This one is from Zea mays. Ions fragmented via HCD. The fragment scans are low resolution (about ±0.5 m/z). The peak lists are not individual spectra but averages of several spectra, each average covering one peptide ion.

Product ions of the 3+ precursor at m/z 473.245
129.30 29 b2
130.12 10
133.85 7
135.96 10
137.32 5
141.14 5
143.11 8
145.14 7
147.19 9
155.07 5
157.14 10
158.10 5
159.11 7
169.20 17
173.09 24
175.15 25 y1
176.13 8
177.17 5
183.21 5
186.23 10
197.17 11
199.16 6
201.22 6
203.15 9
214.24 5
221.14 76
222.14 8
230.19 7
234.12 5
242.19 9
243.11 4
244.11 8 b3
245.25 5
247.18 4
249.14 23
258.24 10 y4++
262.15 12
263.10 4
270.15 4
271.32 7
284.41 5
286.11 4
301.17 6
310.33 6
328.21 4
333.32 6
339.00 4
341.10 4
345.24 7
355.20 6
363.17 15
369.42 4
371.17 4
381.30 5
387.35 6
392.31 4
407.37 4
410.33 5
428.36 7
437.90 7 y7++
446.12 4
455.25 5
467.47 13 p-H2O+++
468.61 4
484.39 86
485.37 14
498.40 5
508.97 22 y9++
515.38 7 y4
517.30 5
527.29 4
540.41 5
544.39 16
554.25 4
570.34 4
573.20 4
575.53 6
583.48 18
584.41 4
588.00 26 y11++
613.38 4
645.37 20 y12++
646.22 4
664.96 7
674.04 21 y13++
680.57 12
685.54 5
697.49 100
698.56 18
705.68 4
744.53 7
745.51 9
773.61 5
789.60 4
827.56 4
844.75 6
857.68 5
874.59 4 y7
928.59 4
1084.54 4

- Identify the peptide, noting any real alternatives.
  AGDSAAAIMDALRR, almost certain